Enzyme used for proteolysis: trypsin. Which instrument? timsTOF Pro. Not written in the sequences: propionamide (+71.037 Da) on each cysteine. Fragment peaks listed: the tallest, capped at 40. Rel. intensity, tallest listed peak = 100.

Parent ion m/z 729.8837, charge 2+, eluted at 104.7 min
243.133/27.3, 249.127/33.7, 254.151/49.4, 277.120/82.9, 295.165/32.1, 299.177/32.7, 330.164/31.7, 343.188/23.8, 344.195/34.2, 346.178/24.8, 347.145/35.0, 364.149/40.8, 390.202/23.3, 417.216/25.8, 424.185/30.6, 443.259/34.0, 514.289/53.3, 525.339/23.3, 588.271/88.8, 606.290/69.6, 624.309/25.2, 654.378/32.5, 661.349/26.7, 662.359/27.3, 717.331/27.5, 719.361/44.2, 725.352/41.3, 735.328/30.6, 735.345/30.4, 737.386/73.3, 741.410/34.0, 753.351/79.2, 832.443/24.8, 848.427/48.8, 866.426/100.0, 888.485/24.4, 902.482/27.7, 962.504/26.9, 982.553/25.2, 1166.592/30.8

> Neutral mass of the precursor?
In daltons, 1457.753, from (m/z − 1.00728) × 2.

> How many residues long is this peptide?
The peptide has 12 residues.

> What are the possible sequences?
EFIFSELLANLY
Probability correct: 99%

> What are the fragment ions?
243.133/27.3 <?>, 249.127/33.7 <a2>, 254.151/49.4 <?>, 277.120/82.9 <b2>, 295.165/32.1 <y2>, 299.177/32.7 <?>, 330.164/31.7 <?>, 343.188/23.8 <?>, 344.195/34.2 <?>, 346.178/24.8 <?>, 347.145/35.0 <?>, 364.149/40.8 <FSE internal>, 390.202/23.3 <b3>, 417.216/25.8 <?>, 424.185/30.6 <?>, 443.259/34.0 <?>, 514.289/53.3 <?>, 525.339/23.3 <?>, 588.271/88.8 <?>, 606.290/69.6 <b5-H2O>, 624.309/25.2 <b5>, 654.378/32.5 <?>, 661.349/26.7 <?>, 662.359/27.3 <?>, 717.331/27.5 <?>, 719.361/44.2 <?>, 725.352/41.3 <a6>, 735.328/30.6 <b6-H2O>, 735.345/30.4 <?>, 737.386/73.3 <?>, 741.410/34.0 <?>, 753.351/79.2 <b6>, 832.443/24.8 <?>, 848.427/48.8 <b7-H2O>, 866.426/100.0 <b7>, 888.485/24.4 <?>, 902.482/27.7 <?>, 962.504/26.9 <?>, 982.553/25.2 <?>, 1166.592/30.8 <?>

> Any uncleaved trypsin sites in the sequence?
Missed cleavages: none.

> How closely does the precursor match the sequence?
Theory gives m/z 729.8794; the error is then +5.9 ppm.

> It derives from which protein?
Putative GED domain-containing protein DNM1P34 (DNM1P34, Q6PK57), residues 72 to 83 (other genes whose proteins hold it: 1).